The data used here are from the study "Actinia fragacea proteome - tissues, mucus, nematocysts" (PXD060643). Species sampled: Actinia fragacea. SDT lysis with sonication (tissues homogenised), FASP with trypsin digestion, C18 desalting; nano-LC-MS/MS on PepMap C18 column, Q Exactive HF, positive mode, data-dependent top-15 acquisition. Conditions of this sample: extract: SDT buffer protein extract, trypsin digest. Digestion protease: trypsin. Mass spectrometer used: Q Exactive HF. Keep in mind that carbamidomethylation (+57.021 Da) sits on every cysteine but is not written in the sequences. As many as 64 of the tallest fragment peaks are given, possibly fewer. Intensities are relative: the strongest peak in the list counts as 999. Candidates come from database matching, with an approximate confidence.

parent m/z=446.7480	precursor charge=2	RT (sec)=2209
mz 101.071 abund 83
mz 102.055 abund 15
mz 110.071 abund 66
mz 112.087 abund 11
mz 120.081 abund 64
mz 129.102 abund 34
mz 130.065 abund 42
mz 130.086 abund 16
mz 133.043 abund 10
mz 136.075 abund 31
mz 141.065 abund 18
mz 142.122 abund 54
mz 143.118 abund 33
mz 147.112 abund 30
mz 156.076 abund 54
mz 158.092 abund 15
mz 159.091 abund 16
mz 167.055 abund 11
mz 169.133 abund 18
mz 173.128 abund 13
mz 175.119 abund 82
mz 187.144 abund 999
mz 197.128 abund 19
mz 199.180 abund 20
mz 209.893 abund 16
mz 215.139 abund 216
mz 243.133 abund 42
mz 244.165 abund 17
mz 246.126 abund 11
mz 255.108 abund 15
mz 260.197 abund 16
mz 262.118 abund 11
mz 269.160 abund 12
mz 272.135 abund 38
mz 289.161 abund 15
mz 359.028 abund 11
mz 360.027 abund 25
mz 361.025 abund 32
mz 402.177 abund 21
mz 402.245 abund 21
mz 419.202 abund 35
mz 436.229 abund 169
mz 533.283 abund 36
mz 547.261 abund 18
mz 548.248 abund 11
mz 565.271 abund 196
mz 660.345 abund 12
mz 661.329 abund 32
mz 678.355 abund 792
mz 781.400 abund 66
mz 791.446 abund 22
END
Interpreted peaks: 175.119 -> y1 +R, 289.161 -> y2 +N, 436.229 -> y3 +F, 565.271 -> y4 +E, 678.355 -> y5 +L, 791.446 -> y6 +I, 215.139 -> b2 +TI, 158.092 -> y1-NH3, 272.135 -> y2-NH3, 419.202 -> y3-NH3, 547.261 -> y4-H2O, 548.248 -> y4-NH3, 660.345 -> y5-H2O, 661.329 -> y5-NH3, 197.128 -> b2-H2O, 187.144 -> a2, 243.133 -> int(LE), 262.118 -> int(FN), 102.055 -> immonium E, 112.087 -> immonium R-NH3, 120.081 -> immonium F
Peptide call: TILEFNR
Confidence: fairly confident
Other contenders: TLLEFNR, doubtful
Modified residues: none
Calculated mass: 891.4814 Da
Matched intensity: 77%
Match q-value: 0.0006
Stretches of unproven order: none